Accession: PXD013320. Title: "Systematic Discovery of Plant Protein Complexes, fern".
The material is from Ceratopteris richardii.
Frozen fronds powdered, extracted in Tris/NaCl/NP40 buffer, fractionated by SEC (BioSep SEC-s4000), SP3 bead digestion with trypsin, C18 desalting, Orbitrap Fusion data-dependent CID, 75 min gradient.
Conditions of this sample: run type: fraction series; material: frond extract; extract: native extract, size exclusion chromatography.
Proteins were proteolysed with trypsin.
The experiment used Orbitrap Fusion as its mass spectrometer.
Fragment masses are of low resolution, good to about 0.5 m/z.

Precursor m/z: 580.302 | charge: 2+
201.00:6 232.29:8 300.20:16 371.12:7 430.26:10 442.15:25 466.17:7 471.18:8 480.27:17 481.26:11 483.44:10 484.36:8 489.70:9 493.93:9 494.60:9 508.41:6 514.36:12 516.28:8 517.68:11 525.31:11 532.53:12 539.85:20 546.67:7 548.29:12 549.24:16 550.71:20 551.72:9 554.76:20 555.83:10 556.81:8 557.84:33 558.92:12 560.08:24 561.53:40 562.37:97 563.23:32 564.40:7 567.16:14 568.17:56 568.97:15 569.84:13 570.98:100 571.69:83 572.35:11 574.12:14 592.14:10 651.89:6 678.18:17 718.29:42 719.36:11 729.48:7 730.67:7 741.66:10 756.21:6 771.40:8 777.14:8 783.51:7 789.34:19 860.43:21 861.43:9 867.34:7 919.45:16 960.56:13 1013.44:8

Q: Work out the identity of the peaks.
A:
718.29,y7
789.34,y8 +A
860.43,y9 +A
480.27,y10++ +V
201.00,b2 +AE
371.12,b4 +VA
442.15,b5 +A
1013.44,b11
771.40,y8-H2O
300.20,b3 or y3-NH3
471.18,a6 or y10-H2O++
570.98,precursor-H2O++
719.36,y7 13C
861.43,y9 13C

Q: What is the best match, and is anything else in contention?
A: AEVAAGTENGLK
Chance of being right: 0.99

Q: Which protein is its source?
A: adenylate kinase (KP509_13G038800, A0A8T2TKA4), residues 122 to 133.

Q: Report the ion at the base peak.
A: The ion precursor-H2O++ accounts for m/z 570.98: the whole peptide after loss of water.

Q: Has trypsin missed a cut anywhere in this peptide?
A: There are none.